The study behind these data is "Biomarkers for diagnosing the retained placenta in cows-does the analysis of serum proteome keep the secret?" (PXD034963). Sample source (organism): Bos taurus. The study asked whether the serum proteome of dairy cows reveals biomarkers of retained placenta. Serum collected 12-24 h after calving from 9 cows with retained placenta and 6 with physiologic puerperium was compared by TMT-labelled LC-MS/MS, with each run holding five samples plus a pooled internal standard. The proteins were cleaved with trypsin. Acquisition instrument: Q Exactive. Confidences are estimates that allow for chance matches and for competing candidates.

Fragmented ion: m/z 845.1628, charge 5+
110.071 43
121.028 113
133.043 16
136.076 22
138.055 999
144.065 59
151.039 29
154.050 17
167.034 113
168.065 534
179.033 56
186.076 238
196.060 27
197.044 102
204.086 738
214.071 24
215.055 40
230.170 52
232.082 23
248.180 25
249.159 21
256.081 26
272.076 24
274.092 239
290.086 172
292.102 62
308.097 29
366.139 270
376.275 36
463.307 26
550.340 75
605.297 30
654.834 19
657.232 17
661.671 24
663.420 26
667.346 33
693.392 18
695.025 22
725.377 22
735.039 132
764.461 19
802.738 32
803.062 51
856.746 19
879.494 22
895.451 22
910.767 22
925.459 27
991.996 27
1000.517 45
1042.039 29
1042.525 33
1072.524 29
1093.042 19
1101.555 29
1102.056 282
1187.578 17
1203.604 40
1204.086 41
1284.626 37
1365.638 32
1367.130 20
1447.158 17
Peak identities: 110.071 imm. H, 138.055 ox HexNAc fragment, 144.065 ox HexNAc fragment, 168.065 ox HexNAc-2H2O, 186.076 ox HexNAc-H2O, 204.086 ox HexNAc, 230.170 tag ion, 274.092 ox NeuAc-H2O, 290.086 ox NeuGc-H2O, 292.102 ox NeuAc, 308.097 ox NeuGc, 366.139 ox HexHexNAc, 376.275 y1, 605.297 b8^2+, 654.834 b9^2+, 657.232 ox HexHexNAcNeuAc, 667.346 Y0^3+, 725.377 b4, 735.039 Y1^3+, 802.738 Y2^3+, 856.746 Y3^3+, 910.767 Y4^3+, 925.459 b6, 1000.517 Y0^2+, 1072.524 b7, 1102.056 Y1^2+, 1187.578 y8-NH3, 1203.604 Y2^2+, 1284.626 Y3^2+, 1365.638 Y4^2+
Sequence: [TMT6plex]-HTEQAEFHVSDN[Glycan:HexNAc4Hex5NeuAc1NeuGc1]K[TMT6plex] with an M+1 precursor
Assignment confidence: good, 90%
Mods: a TMT 6/10/11-plex tag on the N-terminus, an N-glycan of composition HexNAc4Hex5NeuAc1NeuGc1 on N12 and a TMT 6/10/11-plex tag on K13
Formula: C165[13C]8H272N28[15N]2O90
Intensity explained: 78%
Order not fixed by the main ion series: H1-Q4, A5-E6, S10-N12